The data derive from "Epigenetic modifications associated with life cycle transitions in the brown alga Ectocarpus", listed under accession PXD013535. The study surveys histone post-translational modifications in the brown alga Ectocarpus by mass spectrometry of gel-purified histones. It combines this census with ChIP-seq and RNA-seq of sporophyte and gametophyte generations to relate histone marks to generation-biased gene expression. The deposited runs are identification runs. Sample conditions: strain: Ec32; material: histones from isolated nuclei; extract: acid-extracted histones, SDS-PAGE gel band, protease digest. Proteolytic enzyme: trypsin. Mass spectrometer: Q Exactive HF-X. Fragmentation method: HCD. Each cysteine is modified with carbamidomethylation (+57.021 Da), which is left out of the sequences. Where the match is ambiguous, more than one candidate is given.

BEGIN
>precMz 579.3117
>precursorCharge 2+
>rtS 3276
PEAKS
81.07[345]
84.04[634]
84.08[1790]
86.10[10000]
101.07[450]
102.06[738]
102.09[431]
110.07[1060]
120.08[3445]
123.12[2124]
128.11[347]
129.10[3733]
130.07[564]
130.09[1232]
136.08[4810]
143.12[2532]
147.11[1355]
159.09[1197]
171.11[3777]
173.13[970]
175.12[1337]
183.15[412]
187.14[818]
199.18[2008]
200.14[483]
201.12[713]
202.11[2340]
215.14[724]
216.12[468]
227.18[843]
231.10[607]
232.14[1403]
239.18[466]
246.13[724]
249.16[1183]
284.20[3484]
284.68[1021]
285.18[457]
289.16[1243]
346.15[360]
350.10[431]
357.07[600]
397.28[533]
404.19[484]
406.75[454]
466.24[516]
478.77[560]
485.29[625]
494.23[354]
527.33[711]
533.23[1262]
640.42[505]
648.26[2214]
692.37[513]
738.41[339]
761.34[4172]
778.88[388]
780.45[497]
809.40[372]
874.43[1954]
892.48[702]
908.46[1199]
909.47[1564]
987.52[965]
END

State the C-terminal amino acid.
Residue: arginine (R).

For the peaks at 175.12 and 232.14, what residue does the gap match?
That is a gap of 57.02, so it matches glycine (G) (residue mass 57.02).

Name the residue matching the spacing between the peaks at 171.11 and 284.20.
The residue matching the gap of 113.09 is leucine or isoleucine (L/I), residue mass 113.08.

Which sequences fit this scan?
AVLILDEDGGR [99%]

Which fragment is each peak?
84.04  immonium E-H2O
86.10  immonium L/I
102.06  immonium E
143.12  a2
171.11  b2
175.12  y1
199.18  internal-LI-CO
227.18  internal-LI
232.14  y2
284.20  b3
289.16  y3
397.28  b4
404.19  y4
533.23  y5
648.26  y6
761.34  y7
874.43  y8
987.52  y9

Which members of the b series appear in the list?
b2, b3 and b4.

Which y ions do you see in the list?
y1, y2, y3, y4, y5, y6, y7, y8 and y9.

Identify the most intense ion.
At m/z 86.10: immonium L/I, corresponding to the immonium ion of leucine or isoleucine.

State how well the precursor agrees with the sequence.
Theory gives m/z 579.3117; the error is then 0.0 ppm.